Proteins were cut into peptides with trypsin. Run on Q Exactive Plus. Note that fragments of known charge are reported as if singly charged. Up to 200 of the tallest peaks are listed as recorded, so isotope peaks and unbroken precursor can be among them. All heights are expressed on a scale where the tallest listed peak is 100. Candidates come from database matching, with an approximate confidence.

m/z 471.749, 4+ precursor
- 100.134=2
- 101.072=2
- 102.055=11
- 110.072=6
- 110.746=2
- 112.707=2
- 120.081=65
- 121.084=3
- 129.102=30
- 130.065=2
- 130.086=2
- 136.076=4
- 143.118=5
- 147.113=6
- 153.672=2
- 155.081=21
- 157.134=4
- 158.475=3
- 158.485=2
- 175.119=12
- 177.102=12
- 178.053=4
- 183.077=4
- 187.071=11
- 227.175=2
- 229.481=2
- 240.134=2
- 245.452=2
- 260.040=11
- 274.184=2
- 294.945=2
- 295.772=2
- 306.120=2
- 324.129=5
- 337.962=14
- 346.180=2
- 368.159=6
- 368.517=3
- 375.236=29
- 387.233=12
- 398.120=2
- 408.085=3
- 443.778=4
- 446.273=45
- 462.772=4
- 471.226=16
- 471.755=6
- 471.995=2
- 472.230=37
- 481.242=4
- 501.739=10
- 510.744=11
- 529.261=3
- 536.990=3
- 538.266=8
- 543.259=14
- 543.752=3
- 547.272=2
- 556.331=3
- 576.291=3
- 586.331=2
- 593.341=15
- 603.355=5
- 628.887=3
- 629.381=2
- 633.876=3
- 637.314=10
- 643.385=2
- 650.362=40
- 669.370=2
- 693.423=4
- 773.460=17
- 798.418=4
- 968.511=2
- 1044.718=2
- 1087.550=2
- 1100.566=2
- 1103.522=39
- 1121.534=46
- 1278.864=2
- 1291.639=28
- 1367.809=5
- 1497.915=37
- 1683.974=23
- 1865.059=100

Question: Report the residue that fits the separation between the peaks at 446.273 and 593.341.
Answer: It works out to 147.068, which fits phenylalanine (F) (residue mass 147.068).

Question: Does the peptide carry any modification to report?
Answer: No, there is none to report.

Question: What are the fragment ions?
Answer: a1 (102.055); H immonium (110.072); F immonium (120.081); F immonium isotope (121.084); PG internal (155.081); y1 (175.119); b2 (187.071); y2 (274.184); b3 (324.129); y3 (375.236); y4 (446.273); b10-H2O 2+ (501.739); b10 2+ (510.744); y5 (593.341); b13-H2O 2+ (637.314); y6 (650.362); b11-H2O (1103.522); b11 (1121.534); b13 (1291.639)

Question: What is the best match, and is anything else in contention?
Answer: EGHTGERVPGTIGFATVR
Reliability: 99%

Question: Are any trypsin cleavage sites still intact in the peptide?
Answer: Yes, 1; the enzyme did not cut after R7.

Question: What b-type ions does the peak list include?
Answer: b2, b3, b10, b11 and b13.

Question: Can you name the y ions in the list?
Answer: y1, y2, y3, y4, y5 and y6.

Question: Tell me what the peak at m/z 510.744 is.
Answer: The peak at m/z 510.744 is assigned to b10 2+, which represents the first 10 residues (EGHTGERVPG), charge 2+.